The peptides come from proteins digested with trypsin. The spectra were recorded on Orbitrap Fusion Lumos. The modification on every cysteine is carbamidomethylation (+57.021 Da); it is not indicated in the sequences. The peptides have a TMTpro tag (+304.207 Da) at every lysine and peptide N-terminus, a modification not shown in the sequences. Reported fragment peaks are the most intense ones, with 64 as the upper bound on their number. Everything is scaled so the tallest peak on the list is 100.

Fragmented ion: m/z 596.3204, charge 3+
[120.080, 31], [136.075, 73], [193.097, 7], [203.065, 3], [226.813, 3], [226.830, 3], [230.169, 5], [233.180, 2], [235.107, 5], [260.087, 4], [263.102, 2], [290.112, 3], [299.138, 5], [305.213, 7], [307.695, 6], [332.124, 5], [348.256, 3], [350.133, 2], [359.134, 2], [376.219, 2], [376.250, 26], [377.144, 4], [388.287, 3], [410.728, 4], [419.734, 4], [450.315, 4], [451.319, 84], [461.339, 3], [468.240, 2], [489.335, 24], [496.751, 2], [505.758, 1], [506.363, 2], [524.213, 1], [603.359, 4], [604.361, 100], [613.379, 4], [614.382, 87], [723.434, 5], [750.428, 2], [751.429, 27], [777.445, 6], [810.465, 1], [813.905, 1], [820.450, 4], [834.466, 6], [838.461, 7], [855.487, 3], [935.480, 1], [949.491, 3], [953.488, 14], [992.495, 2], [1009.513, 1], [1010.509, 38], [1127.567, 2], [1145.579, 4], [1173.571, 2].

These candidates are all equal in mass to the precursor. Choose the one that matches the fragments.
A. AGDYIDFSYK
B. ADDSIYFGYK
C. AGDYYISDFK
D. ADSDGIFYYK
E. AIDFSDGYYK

Candidate E. Count the b and y ions that match: 5 for A, 5 for B, 2 for C, 7 for D and 14 for E.

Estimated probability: 0.99
Peaks accounted for:
F immonium: 120.08
Y immonium: 136.08
int(SD): 203.07
int(FS): 235.11
int(SDG): 260.09
int(DF): 263.10
cleaved tag: 305.21
y2++: 307.70
int(DFS-H2O): 332.12
a1: 348.26
int(DFS): 350.13
b1: 376.25
y1: 451.32
a2: 461.34
b2: 489.34
b3: 604.36
y2: 614.38
a4: 723.43
b4: 751.43
y3: 777.45
a5: 810.47
b5-H2O: 820.45
y4: 834.47
b5: 838.46
b6-H2O: 935.48
y5: 949.49
b6: 953.49
b7-H2O: 992.50
b7: 1010.51
a8: 1145.58
b8: 1173.57